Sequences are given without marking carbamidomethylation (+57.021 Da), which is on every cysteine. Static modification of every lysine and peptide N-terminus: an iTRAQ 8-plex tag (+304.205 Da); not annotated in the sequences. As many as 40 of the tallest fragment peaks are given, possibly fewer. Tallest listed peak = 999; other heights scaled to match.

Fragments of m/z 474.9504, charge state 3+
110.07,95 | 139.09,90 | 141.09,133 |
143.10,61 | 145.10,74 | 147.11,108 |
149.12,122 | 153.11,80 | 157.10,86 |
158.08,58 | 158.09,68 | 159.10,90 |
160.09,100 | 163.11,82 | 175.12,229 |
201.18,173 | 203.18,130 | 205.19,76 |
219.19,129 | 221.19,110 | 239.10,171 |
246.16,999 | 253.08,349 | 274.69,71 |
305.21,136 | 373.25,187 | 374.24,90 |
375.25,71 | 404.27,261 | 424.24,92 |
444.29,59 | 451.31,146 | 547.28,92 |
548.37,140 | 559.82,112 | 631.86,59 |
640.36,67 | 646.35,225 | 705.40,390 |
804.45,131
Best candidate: RPEGMPK
Est. probability: 0.90
Calculated monoisotopic mass: 1421.8274 Da | Error: +1.4 ppm | Bond coverage: 2 of 6 | Protein: Prostaglandin reductase 1 (C7M84_006548, A0A423TES1) | Location: 38-44 | Protein's organism: Penaeus vannamei | Observed mass: 1421.829 Da | Residues whose order the peaks leave open: R1-M5
Peak assignments: 274.69 y2²⁺ | 424.24 y5-H2O²⁺ | 451.31 y1 | 548.37 y2

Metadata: Organism of origin: Penaeus vannamei. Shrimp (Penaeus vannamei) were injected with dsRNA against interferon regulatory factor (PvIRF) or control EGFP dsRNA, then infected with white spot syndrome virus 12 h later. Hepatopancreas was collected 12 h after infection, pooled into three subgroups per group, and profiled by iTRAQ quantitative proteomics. The sample: material: hepatopancreas; treatment: white spot syndrome virus infection; time: 12 h post infection. The protein sample was treated with trypsin for digestion. Instrument | Q Exactive HF.